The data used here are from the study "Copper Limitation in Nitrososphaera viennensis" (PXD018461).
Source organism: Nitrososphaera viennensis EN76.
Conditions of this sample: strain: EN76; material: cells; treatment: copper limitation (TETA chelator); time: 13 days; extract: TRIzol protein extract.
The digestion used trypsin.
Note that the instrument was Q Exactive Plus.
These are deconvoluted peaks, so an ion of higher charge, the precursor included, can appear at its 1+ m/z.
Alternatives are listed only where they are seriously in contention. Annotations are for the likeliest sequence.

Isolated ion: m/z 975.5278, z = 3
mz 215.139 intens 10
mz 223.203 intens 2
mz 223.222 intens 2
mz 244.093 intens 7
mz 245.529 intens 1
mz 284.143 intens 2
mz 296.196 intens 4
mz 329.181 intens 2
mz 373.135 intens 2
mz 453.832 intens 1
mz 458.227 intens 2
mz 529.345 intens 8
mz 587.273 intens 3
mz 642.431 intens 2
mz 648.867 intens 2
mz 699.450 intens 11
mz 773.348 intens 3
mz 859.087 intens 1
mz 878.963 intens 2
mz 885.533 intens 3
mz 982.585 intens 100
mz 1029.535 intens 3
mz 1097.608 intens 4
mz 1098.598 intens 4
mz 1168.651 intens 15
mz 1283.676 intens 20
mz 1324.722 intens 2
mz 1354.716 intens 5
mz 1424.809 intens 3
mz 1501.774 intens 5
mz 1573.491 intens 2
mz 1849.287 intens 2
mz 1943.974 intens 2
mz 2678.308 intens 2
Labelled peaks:
mz,ion
215.139,b2
244.093,internal-NE
296.196,internal-PVV
329.181,b3
373.135,internal-NEE
458.227,b4
529.345,y5
587.273,b5
642.431,y6
699.450,y7
773.348,b6
878.963,b15++
885.533,y8
982.585,y9
1029.535,b8
1097.608,y10
1168.651,y11
1283.676,y12
1324.722,b11
1354.716,y13
1501.774,y14
Putative peptide: TLNEEWKKPVVVFADADPWGLGIALR
How sure: 0.99
Modified residues: none | Molecular formula: C137H210N34O37 | Theoretical neutral mass: 2923.5596 Da | Error: +0.7 ppm | Explained intensity: 90% | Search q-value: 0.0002 | Organism: Nitrososphaera viennensis | Residues the ladder does not order: T1-L2, P9-V11, G22-R26